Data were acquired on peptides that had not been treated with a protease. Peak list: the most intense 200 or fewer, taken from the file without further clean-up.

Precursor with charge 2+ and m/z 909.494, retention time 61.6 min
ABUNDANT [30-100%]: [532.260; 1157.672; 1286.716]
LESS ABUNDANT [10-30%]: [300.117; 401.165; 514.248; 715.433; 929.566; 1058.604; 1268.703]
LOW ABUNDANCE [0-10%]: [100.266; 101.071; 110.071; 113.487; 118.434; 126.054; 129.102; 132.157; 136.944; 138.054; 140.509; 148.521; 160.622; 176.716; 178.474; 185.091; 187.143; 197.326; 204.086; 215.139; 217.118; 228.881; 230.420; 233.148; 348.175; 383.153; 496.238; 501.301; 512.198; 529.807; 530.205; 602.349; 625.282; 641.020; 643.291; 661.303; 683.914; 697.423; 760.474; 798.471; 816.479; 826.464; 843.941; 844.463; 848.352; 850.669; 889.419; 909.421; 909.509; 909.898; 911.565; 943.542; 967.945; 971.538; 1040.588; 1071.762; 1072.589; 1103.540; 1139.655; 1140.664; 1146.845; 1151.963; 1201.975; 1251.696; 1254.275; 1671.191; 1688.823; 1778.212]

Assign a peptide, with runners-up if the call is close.
* TLTGKTITLEVEPSDTI	99%

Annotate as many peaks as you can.
185.091 (internal PS) | 187.143 (a_2+) | 215.139 (b_2+) | 233.148 (y_2+) | 300.117 (internal PSD) | 348.175 (y_3+) | 401.165 (internal PSDT) | 501.301 (b_5+) | 514.248 (y_5-H2O+) | 529.807 (b_10++) | 532.260 (y_5+) | 602.349 (b_6+) | 643.291 (y_6-H2O+) | 661.303 (y_6+) | 697.423 (b_7-H2O+) | 715.433 (b_7+) | 798.471 (b_8-H2O+) | 816.479 (b_8+) | 843.941 (b_16++) | 889.419 (y_8+) | 929.566 (b_9+) | 1040.588 (b_10-H2O+) | 1058.604 (b_10+) | 1103.540 (y_10+) | 1139.655 (b_11-H2O+) | 1140.664 (b_11-H2O+ isotope) | 1157.672 (b_11+) | 1268.703 (b_12-H2O+) | 1286.716 (b_12+)

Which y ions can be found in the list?
y2, y3, y5, y6, y8 and y10.

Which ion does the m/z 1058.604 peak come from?
The peak at m/z 1058.604 is the ion b_10+, which here means the first 10 residues (TLTGKTITLE), charge 1+.